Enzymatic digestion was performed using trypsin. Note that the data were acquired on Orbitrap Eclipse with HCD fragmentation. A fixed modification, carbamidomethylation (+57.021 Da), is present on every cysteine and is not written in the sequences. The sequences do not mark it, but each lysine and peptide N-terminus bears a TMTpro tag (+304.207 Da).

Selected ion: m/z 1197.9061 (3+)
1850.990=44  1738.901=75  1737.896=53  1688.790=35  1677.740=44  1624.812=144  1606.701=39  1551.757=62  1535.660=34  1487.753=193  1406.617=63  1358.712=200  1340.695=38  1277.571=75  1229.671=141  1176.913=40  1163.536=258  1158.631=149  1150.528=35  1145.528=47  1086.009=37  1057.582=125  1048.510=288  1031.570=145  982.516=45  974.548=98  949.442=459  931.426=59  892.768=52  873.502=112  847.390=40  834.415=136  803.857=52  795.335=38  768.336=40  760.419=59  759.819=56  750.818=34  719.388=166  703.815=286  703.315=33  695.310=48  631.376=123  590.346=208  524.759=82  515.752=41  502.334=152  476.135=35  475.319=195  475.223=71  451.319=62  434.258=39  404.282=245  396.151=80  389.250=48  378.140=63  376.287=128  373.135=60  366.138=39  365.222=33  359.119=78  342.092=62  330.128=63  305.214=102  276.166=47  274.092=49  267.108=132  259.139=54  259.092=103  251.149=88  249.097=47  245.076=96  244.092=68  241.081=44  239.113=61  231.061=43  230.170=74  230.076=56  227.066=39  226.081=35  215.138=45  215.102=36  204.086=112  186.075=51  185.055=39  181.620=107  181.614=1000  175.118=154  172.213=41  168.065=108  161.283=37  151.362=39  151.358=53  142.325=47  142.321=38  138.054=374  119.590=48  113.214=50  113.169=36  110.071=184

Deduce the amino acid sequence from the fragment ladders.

Precursor (3+) at m/z 1197.9061: neutral mass 3590.696 Da.

y ions in order from the C-terminus, measured from water plus a proton (19.018):
y1 175.118: +156.100 = R
y2 276.166: +101.048 = T
y3 389.250: +113.084 = L/I
y4 502.334: +113.084 = L/I
y5 631.376: +129.042 = E
y6 760.419: +129.043 = E
y7 873.502: +113.083 = L/I
y8 974.548: +101.046 = T
y ion 1551.757: +577.209 = a stretch of undetermined residues
From the last y ion to the intact peptide (MH+): 2039.95 = a stretch of undetermined residues

Starting from a proton (1.007), the b series reads from the N-terminus:
b1 404.282: +403.275 = V with the terminal +304.21
b2 475.319: +71.037 = A
b3 590.346: +115.027 = D
b4 719.388: +129.042 = E
b5 834.415: +115.027 = D
b6 949.442: +115.027 = D
b7 1048.510: +99.068 = V
b8 1163.536: +115.026 = D
b9 1277.571: +114.035 = N
b10 1406.617: +129.046 = E
b11 1535.660: +129.043 = E
b12 1606.701: +71.041 = A
b13 1677.740: +71.039 = A

Across the two ladders, b 1677.740 to the complement of y 1551.757: 363.21 = a stretch of undetermined residues

These singly charged ions give only part of the sequence: VADEDDVDNEEAA[363.21][577.209]TLEELLTR. Read L as L or I.

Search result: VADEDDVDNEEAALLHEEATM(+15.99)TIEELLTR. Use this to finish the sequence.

363.21 = LLH (calculated 363.227)
577.209 = EEATM(+15.99) (calculated 577.205)
Its calculated mass is 3590.711 Da, and the precursor gives 3590.696.

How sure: 0.99
Explained peaks: 175.118 is y1 +R, 276.166 is y2 +T, 389.250 is y3 +L, 502.334 is y4 +L, 631.376 is y5 +E, 760.419 is y6 +E, 873.502 is y7 +I, 974.548 is y8 +T, 1551.757 is y13, 404.282 is b1 +V, 475.319 is b2 +A, 590.346 is b3 +D, 719.388 is b4 +E, 834.415 is b5 +D, 949.442 is b6 +D, 1048.510 is b7 +V, 1163.536 is b8 +D, 1277.571 is b9 +N, 1406.617 is b10 +E, 1535.660 is b11 +E, 1606.701 is b12 +A, 1677.740 is b13 +A, 259.139 is y2-NH3, 1057.582 is y9-CH4SO, 1158.631 is y10-CH4SO, 1229.671 is y11-CH4SO, 1358.712 is y12-CH4SO, 1487.753 is y13-CH4SO, 1624.812 is y14-CH4SO, 1737.896 is y15-CH4SO, 1850.990 is y16-CH4SO, 931.426 is b6-H2O, 1145.528 is b8-H2O, 376.287 is a1, 330.128 is internal DDV, 359.119 is internal DNE, 373.135 is internal NEE, 378.140 is internal HEE-H2O, 396.151 is internal HEE, 110.071 is immonium H, 305.214 is intact tag, 1738.901 is y15-CH4SO M+1